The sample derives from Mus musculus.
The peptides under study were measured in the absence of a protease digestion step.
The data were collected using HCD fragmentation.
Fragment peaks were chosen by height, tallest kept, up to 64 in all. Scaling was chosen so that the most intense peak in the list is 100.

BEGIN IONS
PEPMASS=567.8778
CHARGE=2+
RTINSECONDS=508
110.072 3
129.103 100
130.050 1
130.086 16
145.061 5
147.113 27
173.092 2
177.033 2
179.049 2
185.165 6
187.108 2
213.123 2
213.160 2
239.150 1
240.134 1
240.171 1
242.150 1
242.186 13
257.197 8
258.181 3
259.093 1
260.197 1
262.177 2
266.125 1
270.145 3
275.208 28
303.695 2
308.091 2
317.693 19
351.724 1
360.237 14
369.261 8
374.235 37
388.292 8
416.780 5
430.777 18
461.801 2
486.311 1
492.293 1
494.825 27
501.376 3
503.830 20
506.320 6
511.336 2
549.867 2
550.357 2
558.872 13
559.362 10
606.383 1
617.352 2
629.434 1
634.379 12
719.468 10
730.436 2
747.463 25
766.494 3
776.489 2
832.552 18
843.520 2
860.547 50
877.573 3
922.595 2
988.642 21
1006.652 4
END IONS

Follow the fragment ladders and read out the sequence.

Neutral precursor mass: 1133.741 Da, from m/z 567.8778 at charge 2+.

Reading the y ions from the C-terminus, with water plus a proton (19.018) as the start:
y1 147.113: +128.095 = K
y2 275.208: +128.095 = K
y3 388.292: +113.084 = L/I
y4 501.376: +113.084 = L/I
y5 629.434: +128.058 = Q
y6 766.494: +137.060 = H
y7 922.595: +156.101 = R
What remains between the final y ion and the whole peptide (MH+)? 212.15 = perhaps L/I + V (order unknown)

b ladder as read from the N-terminus, with a proton (1.007) as the base:
b2 213.160: +212.153 = perhaps L/I + V (order unknown)
b3 369.261: +156.101 = R
b4 506.320: +137.059 = H
b5 634.379: +128.059 = Q
b6 747.463: +113.084 = L/I
b7 860.547: +113.084 = L/I
b8 988.642: +128.095 = K
Remainder from the last b ion to MH+ minus water: 128.10 = K

Reading, N- to C-terminus: (212.153 Da)RHQLLKK (unresolved stretches are given as masses). Leu and Ile weigh the same, so both are written L.

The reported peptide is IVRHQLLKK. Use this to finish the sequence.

212.153: IV, 212.152 by calculation
The peptide's calculated mass is 1133.740 Da.

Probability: 99%
Peak annotations:
m/z 129.103: y1-H2O
m/z 860.547: b7
m/z 374.235: b6++
m/z 275.208: y2
m/z 494.825: b8++
m/z 147.113: y1
m/z 747.463: b6
m/z 988.642: b8
m/z 317.693: b5++
m/z 430.777: b7++
m/z 832.552: a7
m/z 130.086: y1-NH3
m/z 558.872: precursor-H2O++
m/z 242.186: int(LK)
m/z 634.379: b5
m/z 719.468: a6
m/z 559.362: precursor-NH3++
m/z 369.261: b3
m/z 257.197: y2-H2O
m/z 388.292: y3
m/z 506.320: b4
m/z 185.165: a2
m/z 110.072: immonium H
m/z 501.376: y4
m/z 766.494: y6
m/z 258.181: y2-NH3
m/z 213.160: b2
m/z 730.436: b6-NH3
m/z 843.520: b7-NH3
m/z 922.595: y7
m/z 511.336: y8++
m/z 617.352: b5-NH3
m/z 461.801: y7++
m/z 606.383: a5
m/z 266.125: int(HQ)
m/z 486.311: b8-NH3++
m/z 492.293: int(HQLL)
m/z 629.434: y5
m/z 242.150: int(QL)